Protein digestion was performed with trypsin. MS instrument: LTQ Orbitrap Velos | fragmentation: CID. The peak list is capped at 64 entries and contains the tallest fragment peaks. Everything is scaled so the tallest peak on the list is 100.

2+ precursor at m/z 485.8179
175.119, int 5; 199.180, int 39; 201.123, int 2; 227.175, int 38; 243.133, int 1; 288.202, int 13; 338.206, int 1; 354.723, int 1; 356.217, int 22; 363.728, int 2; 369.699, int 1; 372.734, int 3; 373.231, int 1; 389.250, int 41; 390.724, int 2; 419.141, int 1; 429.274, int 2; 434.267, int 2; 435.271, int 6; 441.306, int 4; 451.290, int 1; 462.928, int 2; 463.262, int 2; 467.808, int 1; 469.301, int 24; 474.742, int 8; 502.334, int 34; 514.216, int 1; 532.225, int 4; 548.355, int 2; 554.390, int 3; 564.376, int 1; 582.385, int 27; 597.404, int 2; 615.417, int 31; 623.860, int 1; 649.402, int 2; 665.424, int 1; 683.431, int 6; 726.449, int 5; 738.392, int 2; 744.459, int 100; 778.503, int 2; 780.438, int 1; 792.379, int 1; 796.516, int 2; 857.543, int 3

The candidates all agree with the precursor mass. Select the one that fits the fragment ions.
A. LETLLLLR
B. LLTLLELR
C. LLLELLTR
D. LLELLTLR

It's D: LLELLTLR.

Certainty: 99%
Peaks accounted for: 175.119 [y1], 288.202 [y2], 389.250 [y3], 502.334 [y4], 615.417 [y5], 744.459 [y6], 372.734 [y6^2+], 857.543 [y7], 429.274 [y7^2+], 227.175 [b2], 356.217 [b3], 469.301 [b4], 582.385 [b5], 683.431 [b6], 796.516 [b7], 597.404 [y5-H2O], 726.449 [y6-H2O], 363.728 [y6-H2O^2+], 338.206 [b3-H2O], 451.290 [b4-H2O], 564.376 [b5-H2O], 665.424 [b6-H2O], 778.503 [b7-H2O], 199.180 [a2], 441.306 [a4], 554.390 [a5], 243.133 [LE internal]